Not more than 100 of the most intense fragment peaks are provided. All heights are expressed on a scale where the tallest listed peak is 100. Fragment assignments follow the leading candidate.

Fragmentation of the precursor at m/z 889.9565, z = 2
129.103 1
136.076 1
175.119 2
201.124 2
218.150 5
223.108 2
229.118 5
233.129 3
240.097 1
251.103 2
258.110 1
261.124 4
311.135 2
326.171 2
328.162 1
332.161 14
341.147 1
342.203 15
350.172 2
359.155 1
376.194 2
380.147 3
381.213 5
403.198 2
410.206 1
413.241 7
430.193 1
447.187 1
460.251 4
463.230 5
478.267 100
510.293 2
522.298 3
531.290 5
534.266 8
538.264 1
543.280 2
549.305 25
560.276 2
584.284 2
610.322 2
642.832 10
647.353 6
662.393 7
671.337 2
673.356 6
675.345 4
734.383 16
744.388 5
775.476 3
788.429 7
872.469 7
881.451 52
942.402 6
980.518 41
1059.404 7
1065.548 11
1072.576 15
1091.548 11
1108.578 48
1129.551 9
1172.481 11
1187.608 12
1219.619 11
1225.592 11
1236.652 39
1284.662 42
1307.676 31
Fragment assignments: 175.119 y1 +R, 376.194 y4 +GSG, 463.230 y5 +S, 534.266 y6 +A, 647.353 y7 +L, 734.383 y8 +S, 881.451 y9 +F, 980.518 y10 +V, 1108.578 y11 +Q, 1307.676 y13 +AQ, 543.280 b5, 671.337 b6 +Q, 1091.548 y11-17, 1219.619 y12-17, 326.171 b3-18, 201.124 int. SL, 240.097 int. EQ-18, 258.110 int. EQ, 328.162 int. QAQ, 341.147 int. TEQ-18, 359.155 int. TEQ, 430.193 int. TEQA
Matches:
1. LTEQAQQVFSLASGSGR (0.99)
PTMs: none | Elemental formula: C75H123N23O27 | Calculated monoisotopic mass: 1777.8959 Da | Share of listed intensity explained: 36% | Backbone bonds with an ion: 11 of 16 | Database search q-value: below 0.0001
Another precursor seems to contribute: SYELPDGNIITVGNER, charge 2, m/z 888.95; its peaks: 251.103 b2, 380.147 b3, 675.345 y6, 788.429 y7, 1072.576 y10, 1187.608 y11, 1284.662 y12

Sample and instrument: Species in the dataset: Homo sapiens and Toxoplasma gondii RH. The sample: strain: RH AP2XII-1 mAID / AP2XI-2 mAID; material: infected human foreskin fibroblast cells; genotype: AP2XII-1 and AP2XI-2 conditional double knockdown (auxin-inducible degron); treatment: indole-3-acetic acid (AP2 depletion); time: 48 h; medium: DMEM with 10% fetal bovine serum. Protease for the digest: trypsin. Instrument for these spectra: Q Exactive HF.